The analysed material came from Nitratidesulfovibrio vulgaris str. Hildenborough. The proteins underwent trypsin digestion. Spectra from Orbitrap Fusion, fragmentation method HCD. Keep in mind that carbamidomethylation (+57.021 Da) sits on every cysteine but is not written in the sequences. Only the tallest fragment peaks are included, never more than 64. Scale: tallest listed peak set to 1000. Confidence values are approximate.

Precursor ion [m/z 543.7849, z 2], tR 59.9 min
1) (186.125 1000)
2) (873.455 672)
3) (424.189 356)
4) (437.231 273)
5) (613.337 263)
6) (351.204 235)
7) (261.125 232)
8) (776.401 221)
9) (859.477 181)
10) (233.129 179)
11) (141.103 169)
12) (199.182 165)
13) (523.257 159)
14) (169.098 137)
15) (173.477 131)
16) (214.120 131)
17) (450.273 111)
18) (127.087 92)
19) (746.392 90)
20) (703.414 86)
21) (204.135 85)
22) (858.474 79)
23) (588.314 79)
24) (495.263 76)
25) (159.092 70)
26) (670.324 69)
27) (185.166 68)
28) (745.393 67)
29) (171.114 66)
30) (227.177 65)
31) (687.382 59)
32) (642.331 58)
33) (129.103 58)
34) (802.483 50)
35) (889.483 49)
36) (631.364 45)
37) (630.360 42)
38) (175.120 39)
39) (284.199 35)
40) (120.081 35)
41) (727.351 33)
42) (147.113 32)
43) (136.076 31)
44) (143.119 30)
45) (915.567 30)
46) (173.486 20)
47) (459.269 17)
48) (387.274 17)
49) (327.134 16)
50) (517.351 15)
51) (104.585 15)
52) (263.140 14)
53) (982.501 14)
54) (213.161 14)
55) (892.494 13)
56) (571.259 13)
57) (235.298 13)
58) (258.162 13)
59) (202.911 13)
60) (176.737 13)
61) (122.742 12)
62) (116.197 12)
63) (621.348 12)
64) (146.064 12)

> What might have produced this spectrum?
NVPYYVFGK
Conf.: 0.99

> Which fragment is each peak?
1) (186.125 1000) a2
2) (873.455 672) y7
3) (424.189 356) PYY internal
4) (437.231 273) y7++
5) (613.337 263) y5
6) (351.204 235) y3
7) (261.125 232) PY internal
8) (776.401 221) y6
9) (859.477 181) unknown
10) (233.129 179) PY-CO internal
11) (141.103 169) unknown
12) (199.182 165) unknown
13) (523.257 159) VPYY internal
14) (169.098 137) unknown
15) (173.477 131) unknown
16) (214.120 131) b2
17) (450.273 111) y4
18) (127.087 92) unknown
19) (746.392 90) unknown
20) (703.414 86) unknown
21) (204.135 85) y2
22) (858.474 79) unknown
23) (588.314 79) unknown
24) (495.263 76) unknown
25) (159.092 70) unknown
26) (670.324 69) PYYVF internal
27) (185.166 68) unknown
28) (745.393 67) unknown
29) (171.114 66) unknown
30) (227.177 65) unknown
31) (687.382 59) unknown
32) (642.331 58) unknown
33) (129.103 58) y1-H2O
34) (802.483 50) unknown
35) (889.483 49) unknown
36) (631.364 45) unknown
37) (630.360 42) unknown
38) (175.120 39) unknown
39) (284.199 35) unknown
40) (120.081 35) Imm-F
41) (727.351 33) PYYVFG internal
42) (147.113 32) y1
43) (136.076 31) Imm-Y
44) (143.119 30) unknown
45) (915.567 30) unknown
46) (173.486 20) unknown
47) (459.269 17) unknown
48) (387.274 17) unknown
49) (327.134 16) YY internal
50) (517.351 15) unknown
51) (104.585 15) unknown
52) (263.140 14) YV internal
53) (982.501 14) unknown
54) (213.161 14) unknown
55) (892.494 13) unknown
56) (571.259 13) unknown
57) (235.298 13) unknown
58) (258.162 13) unknown
59) (202.911 13) unknown
60) (176.737 13) unknown
61) (122.742 12) unknown
62) (116.197 12) unknown
63) (621.348 12) unknown
64) (146.064 12) unknown

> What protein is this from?
Alcohol dehydrogenase, iron-containing (DVU_0353, Q72F61), residues 7 to 15.

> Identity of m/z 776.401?
You are looking at y6 at m/z 776.401, which corresponds to the last 6 residues (YYVFGK), charge 1+.

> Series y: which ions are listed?
y1, y2, y3, y4, y5, y6 and y7.

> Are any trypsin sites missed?
No missed sites.